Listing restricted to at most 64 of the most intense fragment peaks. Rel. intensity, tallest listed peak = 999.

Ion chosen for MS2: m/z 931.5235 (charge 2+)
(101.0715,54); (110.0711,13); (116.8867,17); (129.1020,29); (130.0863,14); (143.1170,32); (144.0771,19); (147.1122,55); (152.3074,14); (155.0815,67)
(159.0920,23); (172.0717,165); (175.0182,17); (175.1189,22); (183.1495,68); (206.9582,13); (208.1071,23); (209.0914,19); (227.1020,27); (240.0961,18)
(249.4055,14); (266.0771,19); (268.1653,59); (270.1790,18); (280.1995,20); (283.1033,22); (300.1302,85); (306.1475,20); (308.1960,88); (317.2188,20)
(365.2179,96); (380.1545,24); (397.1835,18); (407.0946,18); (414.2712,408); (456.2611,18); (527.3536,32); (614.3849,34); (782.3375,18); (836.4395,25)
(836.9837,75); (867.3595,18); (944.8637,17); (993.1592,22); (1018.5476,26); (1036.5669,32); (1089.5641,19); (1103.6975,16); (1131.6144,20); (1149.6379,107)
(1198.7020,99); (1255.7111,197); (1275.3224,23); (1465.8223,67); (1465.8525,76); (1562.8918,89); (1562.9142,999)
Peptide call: (+43.01)-QQPPLGPSSSLLSLPGLK
Confidence: probable
Precursor mass error: +0.8 ppm | Explained intensity: 75% | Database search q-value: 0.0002 | Protein match: TBC1 domain family member 10B (TBC1D10B, Q4KMP7) | Location: 649-666 | Taxon: Homo sapiens | Order not fixed by the main ion series: P4-L5, P7-L12, G16-L17
Peak assignments: y1 (147.1122), y3 (317.2188), y4 (414.2712), y5 (527.3536), y6 (614.3849), y12 (1198.7020), y13 (1255.7111), y15 (1465.8525), y16 (1562.9142), b1 (172.0717), b2 (300.1302), b3 (397.1835), y1-H2O (129.1020), y1-NH3 (130.0863), y17-H2O 2+ (836.9837), b2-NH3 (283.1033), b3-NH3 (380.1545), a1 (144.0771), internal GP (155.0815), internal PLG (268.1653), internal PPL (308.1960), internal PPLG (365.2179), immonium Q (101.0715)

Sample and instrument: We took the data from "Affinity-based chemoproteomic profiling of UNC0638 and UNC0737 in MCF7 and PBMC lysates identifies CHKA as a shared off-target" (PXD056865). Sample source (organism): Homo sapiens. The proteins had been digested by trypsin. Instrument used: Q Exactive. Peaks come from MaxQuant's processed lists, in which most multiply charged fragments are given as 1+.